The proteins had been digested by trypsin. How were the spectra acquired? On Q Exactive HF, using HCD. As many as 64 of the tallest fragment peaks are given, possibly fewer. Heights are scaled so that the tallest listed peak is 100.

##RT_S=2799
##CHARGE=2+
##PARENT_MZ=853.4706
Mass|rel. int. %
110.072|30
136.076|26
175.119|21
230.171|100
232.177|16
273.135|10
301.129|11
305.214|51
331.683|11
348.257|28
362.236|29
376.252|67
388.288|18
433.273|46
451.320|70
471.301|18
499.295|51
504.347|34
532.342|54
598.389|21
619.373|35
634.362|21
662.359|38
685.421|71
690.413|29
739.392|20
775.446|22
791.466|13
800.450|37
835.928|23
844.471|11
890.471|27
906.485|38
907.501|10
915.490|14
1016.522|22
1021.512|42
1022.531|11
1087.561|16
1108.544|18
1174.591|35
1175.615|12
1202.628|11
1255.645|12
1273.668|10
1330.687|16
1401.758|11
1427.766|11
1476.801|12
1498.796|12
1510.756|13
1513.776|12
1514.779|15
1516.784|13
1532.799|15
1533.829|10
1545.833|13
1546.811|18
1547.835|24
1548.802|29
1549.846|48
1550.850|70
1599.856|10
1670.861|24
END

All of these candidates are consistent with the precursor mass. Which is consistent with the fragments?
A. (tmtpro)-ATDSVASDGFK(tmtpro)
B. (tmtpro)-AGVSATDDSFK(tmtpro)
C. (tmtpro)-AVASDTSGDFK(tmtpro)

B.

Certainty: very strong
Explained peaks: 305.214 cleaved tag | 348.257 a1 | 376.252 b1 | 433.273 b2 | 451.320 y1 | 504.347 a3 | 532.342 b3 | 598.389 y2 | 619.373 b4 | 685.421 y3 | 690.413 b5 | 791.466 b6 | 800.450 y4 | 906.485 b7 | 1016.522 y6 | 1021.512 b8 | 1087.561 y7 | 1108.544 b9 | 1174.591 y8 | 1255.645 y9-H2O | 1273.668 y9 | 1330.687 y10